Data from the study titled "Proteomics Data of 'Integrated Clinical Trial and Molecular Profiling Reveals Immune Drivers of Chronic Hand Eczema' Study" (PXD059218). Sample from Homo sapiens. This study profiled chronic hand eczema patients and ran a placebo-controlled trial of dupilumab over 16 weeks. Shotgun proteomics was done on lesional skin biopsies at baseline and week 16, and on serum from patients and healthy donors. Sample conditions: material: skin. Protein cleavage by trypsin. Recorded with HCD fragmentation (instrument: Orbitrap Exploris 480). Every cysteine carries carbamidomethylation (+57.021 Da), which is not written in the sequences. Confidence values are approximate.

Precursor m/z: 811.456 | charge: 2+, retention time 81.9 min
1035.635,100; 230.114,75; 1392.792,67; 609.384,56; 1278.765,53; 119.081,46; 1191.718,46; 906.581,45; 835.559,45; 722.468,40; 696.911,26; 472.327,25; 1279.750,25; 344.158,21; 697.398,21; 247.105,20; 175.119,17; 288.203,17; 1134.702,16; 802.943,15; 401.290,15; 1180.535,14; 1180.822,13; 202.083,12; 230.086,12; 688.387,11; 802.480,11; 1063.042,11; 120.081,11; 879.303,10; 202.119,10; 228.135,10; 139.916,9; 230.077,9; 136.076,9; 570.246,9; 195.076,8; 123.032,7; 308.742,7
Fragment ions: {"175.119": "y1 +R", "288.203": "y2 +L", "401.290": "y3 +I", "472.327": "y4 +A", "609.384": "y5 +H", "722.468": "y6 +I", "835.559": "y7 +L", "906.581": "y8 +A", "1035.635": "y9 +E", "1134.702": "y10 +V", "1191.718": "y11 +G", "1278.765": "y12 +S", "1392.792": "y13 +N", "696.911": "y13++", "230.114": "b2 +TQ", "344.158": "b3 +N", "688.387": "y13-NH3++", "570.246": "b6-NH3", "202.119": "a2", "802.943": "precursor-NH3++", "202.083": "int NS"}
Putative peptide: TQNSGVEALIHAILR (confident)
Calculated mass: 1620.8948 Da; Intensity explained: 74%; Measured neutral mass: 1620.897 Da; Residues whose order the peaks leave open: T1-Q2